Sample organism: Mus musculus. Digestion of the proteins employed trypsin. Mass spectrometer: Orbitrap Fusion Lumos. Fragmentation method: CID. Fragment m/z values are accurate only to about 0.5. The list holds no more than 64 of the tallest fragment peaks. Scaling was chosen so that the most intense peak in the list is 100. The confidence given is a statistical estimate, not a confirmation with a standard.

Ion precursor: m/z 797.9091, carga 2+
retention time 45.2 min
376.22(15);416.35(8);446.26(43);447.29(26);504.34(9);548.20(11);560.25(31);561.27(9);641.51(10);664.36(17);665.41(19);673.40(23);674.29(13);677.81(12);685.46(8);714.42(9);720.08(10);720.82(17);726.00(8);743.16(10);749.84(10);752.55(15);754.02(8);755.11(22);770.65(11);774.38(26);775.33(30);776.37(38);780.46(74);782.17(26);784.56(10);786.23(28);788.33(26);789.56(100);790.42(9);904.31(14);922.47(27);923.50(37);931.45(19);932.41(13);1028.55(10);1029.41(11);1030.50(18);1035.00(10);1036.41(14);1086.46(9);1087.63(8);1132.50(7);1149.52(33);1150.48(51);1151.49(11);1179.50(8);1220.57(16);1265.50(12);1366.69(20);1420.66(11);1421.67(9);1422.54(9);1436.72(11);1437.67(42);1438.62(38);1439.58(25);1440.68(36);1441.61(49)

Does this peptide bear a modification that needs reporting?
Yes. The peptide carries the following: a TMT 6/10/11-plex tag on the N-terminus, carbamidomethylation on C7 and a TMT 6/10/11-plex tag on K9.

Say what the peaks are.
376.22 (y1+), 446.26 (b2+), 504.34 (y2+), 560.25 (b3+), 561.27 (b3+ M+1), 664.36 (y3+), 673.40 (b4+), 674.29 (b4+ M+1), 774.38 (a5+), 776.37 (y4-NH3+), 922.47 (y5+), 931.45 (b6+), 932.41 (b6+ M+1), 1132.50 (y7-NH3+), 1149.52 (y7+)

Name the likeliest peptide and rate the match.
* (tmt)-TDNIEEC(cam)QK(tmt) (prob. 98%)

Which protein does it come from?
Plasma kallikrein (Klkb1, P26262), residues 131 to 139.